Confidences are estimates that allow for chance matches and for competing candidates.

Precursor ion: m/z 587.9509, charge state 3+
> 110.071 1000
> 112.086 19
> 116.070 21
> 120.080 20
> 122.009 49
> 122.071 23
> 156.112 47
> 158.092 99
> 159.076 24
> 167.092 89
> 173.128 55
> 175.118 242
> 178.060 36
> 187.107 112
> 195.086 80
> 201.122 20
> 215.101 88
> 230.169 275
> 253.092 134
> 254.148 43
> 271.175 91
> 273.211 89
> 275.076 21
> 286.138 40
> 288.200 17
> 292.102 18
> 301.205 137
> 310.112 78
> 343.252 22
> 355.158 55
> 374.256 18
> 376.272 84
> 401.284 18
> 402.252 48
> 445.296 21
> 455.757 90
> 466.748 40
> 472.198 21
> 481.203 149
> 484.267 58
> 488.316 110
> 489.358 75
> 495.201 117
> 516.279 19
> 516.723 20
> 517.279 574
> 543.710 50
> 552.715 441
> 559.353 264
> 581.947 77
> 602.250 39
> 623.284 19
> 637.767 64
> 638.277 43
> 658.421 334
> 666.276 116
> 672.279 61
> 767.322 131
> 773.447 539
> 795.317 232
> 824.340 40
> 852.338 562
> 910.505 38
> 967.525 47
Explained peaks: y1 175.12 | y2 288.20 | y3 401.28 | y4 488.32 | y5 559.35 | y6 658.42 | y7 773.45 | y8 910.51 | y8++ 455.76 | y9 967.53 | y9++ 484.27 | y11++ 623.28 | b1 301.21 | b2 402.25 | b3 517.28 | b4 666.28 | b5 795.32 | b6 852.34 | b7++ 495.20 | b8++ 552.72 | b9++ 602.25 | b10++ 637.77 | y1-NH3 158.09 | y2-NH3 271.18 | b8-H2O++ 543.71 | b11-H2O++ 672.28 | a1 273.21 | a2 374.26 | a4 638.28 | a5 767.32 | a6 824.34 | precursor-H2O+++ 581.95 | internal-AS 159.08 | internal-GH-CO 167.09 | internal-SL-CO 173.13 | internal-DV-CO 187.11 | internal-GH 195.09 | internal-SL 201.12 | internal-DV 215.10 | internal-HD 253.09 | internal-DVA 286.14 | internal-GHD 310.11 | imm(H) 110.07 | imm(R-NH3) 112.09 | whole tag 230.17
Peptide call: (tmt)-ATDC(mmts)EGHDVASLLR
Reliability: 99%
Close rivals: none found
Elemental formula: C69[13C]4H121N20[15N]O25S2
Precursor mass error: -4.5 ppm
Matched intensity: 90%
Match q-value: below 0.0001
Protein match: Hexokinase-1 (Hk1, P05708)
Location: 625-638
Organism: Rattus norvegicus
Order not shown by the fragments: none

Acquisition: Organisms in this study: Mus musculus and Rattus norvegicus. Digestion was done with trypsin. These spectra were measured on Q Exactive HF.